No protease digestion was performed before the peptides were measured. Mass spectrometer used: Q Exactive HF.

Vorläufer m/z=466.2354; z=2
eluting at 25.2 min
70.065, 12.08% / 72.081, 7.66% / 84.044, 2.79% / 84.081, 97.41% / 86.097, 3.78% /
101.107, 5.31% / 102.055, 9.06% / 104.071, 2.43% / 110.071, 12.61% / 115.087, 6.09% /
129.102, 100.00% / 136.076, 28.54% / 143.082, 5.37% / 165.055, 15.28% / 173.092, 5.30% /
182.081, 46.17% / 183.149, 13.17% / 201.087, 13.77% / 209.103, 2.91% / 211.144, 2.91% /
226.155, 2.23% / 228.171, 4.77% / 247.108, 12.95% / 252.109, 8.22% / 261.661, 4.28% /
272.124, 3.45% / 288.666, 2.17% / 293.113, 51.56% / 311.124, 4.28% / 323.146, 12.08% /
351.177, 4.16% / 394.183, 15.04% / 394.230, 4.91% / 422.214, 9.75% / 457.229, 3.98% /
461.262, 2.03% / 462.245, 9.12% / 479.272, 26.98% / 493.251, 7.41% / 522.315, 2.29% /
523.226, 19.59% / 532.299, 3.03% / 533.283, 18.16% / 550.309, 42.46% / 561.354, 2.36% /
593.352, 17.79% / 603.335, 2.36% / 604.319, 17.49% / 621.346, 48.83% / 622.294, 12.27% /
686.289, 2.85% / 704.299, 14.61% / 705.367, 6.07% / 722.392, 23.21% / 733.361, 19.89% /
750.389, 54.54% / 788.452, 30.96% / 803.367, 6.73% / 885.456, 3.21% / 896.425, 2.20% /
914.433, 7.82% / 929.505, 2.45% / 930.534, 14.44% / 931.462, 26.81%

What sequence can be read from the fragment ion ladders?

The 2+ precursor ion, m/z 466.2354, has neutral mass 930.456 Da.

y ladder, read from the C-terminal end, beginning with water plus a proton (19.018):
y1 182.081: +163.063 = Y
y2 311.124: +129.043 = E
y 704.299: +393.175 = an open gap
y 803.367: +99.068 = V
How far from the last y ion to MH+? 128.10 = K

b series, read from the N-terminus, beginning at a proton (1.007):
b2 228.171: +227.164 = a gap, perhaps K + V
b 479.272: +251.101 = a gap, perhaps H + N
b 550.309: +71.037 = A
b 621.346: +71.037 = A
b 750.389: +129.043 = E
Interval from the last b ion to the full peptide (MH+ less H2O): 163.06 = Y

Putting the steps together: KV{251.101}AAEY. This is not a full sequence.

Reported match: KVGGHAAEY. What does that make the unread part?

251.101: GGH, 251.102 by calculation
Its calculated mass is 930.456 Da, and the precursor gives 930.456.

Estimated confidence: 0.99
Fragment annotation: 84.081 (imm(K-NH3)) | 750.389 (b8) | 293.113 (y2-H2O) | 621.346 (b7) | 182.081 (y1) | 550.309 (b6) | 136.076 (imm(Y)) | 479.272 (b5) | 931.462 (p) | 722.392 (a8) | 733.361 (b8-NH3) | 533.283 (b6-NH3) | 593.352 (a7) | 604.319 (b7-NH3) | 704.299 (y7) | 201.087 (internal AE) | 110.071 (imm(H)) | 323.146 (internal GGHA) | 462.245 (b5-NH3) | 102.055 (imm(E)) | 252.109 (internal GGH) | 72.081 (imm(V)) | 803.367 (y8) | 115.087 (internal AA-CO) | 143.082 (internal AA) | 101.107 (a1) | 173.092 (internal AE-CO) | 228.171 (b2) | 311.124 (y2) | 351.177 (internal VGGH) | 457.229 (p-H2O++) | 272.124 (internal AAE) | 532.299 (b6-H2O) | 211.144 (b2-NH3) | 209.103 (internal HA) | 686.289 (y7-H2O) | 84.044 (imm(E-H2O)) | 603.335 (b7-H2O) | 522.315 (a6) | 461.262 (b5-H2O)